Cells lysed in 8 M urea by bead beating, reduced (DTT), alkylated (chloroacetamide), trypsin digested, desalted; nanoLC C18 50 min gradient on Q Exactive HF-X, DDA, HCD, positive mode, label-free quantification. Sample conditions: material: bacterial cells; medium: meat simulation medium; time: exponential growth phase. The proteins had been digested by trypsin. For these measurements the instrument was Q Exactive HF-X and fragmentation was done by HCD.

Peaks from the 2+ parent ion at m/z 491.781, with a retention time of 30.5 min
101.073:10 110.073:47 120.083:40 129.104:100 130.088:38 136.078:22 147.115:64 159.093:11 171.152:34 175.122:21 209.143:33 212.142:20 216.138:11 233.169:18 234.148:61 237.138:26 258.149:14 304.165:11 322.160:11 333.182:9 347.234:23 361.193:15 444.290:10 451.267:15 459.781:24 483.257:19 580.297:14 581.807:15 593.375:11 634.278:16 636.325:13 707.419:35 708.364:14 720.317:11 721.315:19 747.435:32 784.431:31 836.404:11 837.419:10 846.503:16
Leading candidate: M[+15.9949]KNFVISK
Match confidence: near certain
Competing matches: nothing close
Modified residues: oxidation on M1; Formula: C44H75N11O12S; Explained intensity: 48%; Bond coverage: 5 of 7; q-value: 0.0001; Taxon: Brochothrix thermosphacta; Observed mass: 981.547 Da
Peak labels: 120.083 -> immonium F; 129.104 -> y1-H2O; 130.088 -> y1-NH3; 147.115 -> y1; 212.142 -> b2-CH4SO; 216.138 -> y2-H2O; 234.148 -> y2; 347.234 -> y3; 361.193 -> NFV internal; 459.781 -> parent-CH4SO(2+); 593.375 -> y5; 636.325 -> b5; 707.419 -> y6